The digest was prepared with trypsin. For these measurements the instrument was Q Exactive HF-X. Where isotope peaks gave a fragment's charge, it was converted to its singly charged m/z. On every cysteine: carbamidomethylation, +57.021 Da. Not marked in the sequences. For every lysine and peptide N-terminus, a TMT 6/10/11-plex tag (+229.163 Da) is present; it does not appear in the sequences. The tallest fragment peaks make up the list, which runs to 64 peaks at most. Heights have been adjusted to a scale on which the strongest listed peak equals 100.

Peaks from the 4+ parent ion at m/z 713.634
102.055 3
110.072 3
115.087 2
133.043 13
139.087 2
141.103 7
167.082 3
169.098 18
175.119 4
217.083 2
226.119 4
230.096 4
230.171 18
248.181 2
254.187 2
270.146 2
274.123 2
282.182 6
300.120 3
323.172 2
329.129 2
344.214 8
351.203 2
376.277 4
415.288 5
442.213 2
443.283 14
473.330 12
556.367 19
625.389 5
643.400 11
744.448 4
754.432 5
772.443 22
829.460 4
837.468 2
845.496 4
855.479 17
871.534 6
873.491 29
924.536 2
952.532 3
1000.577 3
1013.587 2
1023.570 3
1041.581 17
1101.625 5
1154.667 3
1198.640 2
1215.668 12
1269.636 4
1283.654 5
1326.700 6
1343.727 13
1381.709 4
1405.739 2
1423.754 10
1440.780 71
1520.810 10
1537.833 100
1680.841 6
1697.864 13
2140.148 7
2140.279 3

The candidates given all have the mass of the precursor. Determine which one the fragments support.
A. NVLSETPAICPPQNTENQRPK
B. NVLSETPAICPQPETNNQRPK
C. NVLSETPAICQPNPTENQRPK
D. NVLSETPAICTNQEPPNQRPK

A
Matches (b and y ions) = 18 for A, 15 for B, 15 for C and 13 for D.

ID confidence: confident, 99%
Peaks accounted for: imm. E (102.055), imm. C(cam) (133.043), int(PA-CO) (141.103), int(PA) (169.098), int(SE) (217.083), int(PQ) (226.119), tag ion (230.171), int(TPA) (270.146), int(IC) (274.123), int(PAI) (282.182), int(PPQ) (323.172), b1 (344.214), y1 (376.277), a2 (415.288), int(PAIC) (442.213), b2 (443.283), y2 (473.330), b3 (556.367), b4-H2O (625.389), b4 (643.400), a5 (744.448), b5-H2O (754.432), b5 (772.443), a6 (845.496), b6-H2O (855.479), y5 (871.534), b6 (873.491), b7-H2O (952.532), y6 (1000.577), a8 (1013.587), b8-H2O (1023.570), b8 (1041.581), y7 (1101.625), b9 (1154.667), y8-NH3 (1198.640), y8 (1215.668), y9-NH3 (1326.700), y9 (1343.727), y10-NH3 (1423.754), y10 (1440.780), y11-NH3 (1520.810), y11 (1537.833), y12-NH3 (1680.841), y12 (1697.864)